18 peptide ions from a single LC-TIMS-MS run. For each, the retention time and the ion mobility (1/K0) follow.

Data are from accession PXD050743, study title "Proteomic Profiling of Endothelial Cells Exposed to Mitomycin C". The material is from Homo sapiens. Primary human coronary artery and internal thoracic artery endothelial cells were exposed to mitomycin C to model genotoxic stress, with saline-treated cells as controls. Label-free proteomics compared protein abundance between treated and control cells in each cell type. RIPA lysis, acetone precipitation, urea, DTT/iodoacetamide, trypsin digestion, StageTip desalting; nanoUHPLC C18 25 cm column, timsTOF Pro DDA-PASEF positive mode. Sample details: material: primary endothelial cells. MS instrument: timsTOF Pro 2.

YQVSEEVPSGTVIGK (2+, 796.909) RT 27.1 min; 1/K0 = 1.025
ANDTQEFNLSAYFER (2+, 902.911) RT 49.7 min; 1/K0 = 1.086
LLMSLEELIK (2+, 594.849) RT 57.9 min; 1/K0 = 0.903
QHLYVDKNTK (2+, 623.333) RT 6.9 min; 1/K0 = 0.943
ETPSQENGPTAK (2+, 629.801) RT 6.4 min; 1/K0 = 0.875
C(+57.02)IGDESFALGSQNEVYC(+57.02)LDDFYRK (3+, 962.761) RT 51.0 min; 1/K0 = 1.006
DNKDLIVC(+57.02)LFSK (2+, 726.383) RT 50.3 min; 1/K0 = 1.005
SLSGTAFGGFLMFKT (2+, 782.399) RT 59.7 min; 1/K0 = 1.031
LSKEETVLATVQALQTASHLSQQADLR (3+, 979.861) RT 54.1 min; 1/K0 = 1.138
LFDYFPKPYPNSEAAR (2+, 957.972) RT 39.2 min; 1/K0 = 1.181
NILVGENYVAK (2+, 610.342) RT 27.0 min; 1/K0 = 0.939
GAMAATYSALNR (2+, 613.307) RT 20.0 min; 1/K0 = 0.955
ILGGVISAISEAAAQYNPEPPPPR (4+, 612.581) RT 58.8 min; 1/K0 = 0.901
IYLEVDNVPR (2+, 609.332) RT 31.9 min; 1/K0 = 0.961
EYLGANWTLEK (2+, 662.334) RT 35.6 min; 1/K0 = 0.964
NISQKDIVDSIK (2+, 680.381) RT 23.5 min; 1/K0 = 1.017
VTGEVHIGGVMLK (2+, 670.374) RT 29.1 min; 1/K0 = 0.973
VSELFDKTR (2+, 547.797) RT 14.5 min; 1/K0 = 0.882